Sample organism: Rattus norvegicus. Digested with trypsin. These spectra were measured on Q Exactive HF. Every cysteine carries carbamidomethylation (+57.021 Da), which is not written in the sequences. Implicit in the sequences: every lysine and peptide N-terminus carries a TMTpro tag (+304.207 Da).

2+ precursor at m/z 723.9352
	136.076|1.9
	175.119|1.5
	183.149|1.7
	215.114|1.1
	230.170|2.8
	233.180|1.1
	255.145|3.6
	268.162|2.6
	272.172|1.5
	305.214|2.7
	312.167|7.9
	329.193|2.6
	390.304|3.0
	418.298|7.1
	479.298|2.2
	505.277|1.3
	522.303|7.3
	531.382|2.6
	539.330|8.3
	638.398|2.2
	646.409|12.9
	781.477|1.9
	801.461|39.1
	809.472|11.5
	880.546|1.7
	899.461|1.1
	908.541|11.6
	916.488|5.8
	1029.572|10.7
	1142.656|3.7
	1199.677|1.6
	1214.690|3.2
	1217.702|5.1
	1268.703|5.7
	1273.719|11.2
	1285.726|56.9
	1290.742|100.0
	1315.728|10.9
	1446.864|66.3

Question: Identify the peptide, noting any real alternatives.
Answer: {"LLDYVPIGPR": 0.99}

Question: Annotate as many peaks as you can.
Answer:
- 136.076: imm. Y
- 175.119: y1+
- 255.145: y2-NH3+
- 272.172: y2+
- 305.214: tag ion
- 312.167: y3-NH3+
- 329.193: y3+
- 390.304: a1+
- 418.298: b1+
- 522.303: y5-NH3+
- 531.382: b2+
- 539.330: y5+
- 638.398: y6+
- 646.409: b3+
- 781.477: a4+
- 801.461: y7+
- 809.472: b4+
- 880.546: a5+
- 899.461: y8-NH3+
- 908.541: b5+
- 916.488: y8+
- 1029.572: y9+
- 1446.864: p+

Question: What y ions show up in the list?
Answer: y1, y2, y3, y5, y6, y7, y8 and y9.

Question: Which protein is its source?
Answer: Vesicle-fusing ATPase (Nsf, Q9QUL6), residues 608 to 617.

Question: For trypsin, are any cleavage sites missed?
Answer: Count: 0.

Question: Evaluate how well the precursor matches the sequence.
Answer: Theory gives m/z 723.9356; the error is then -0.6 ppm.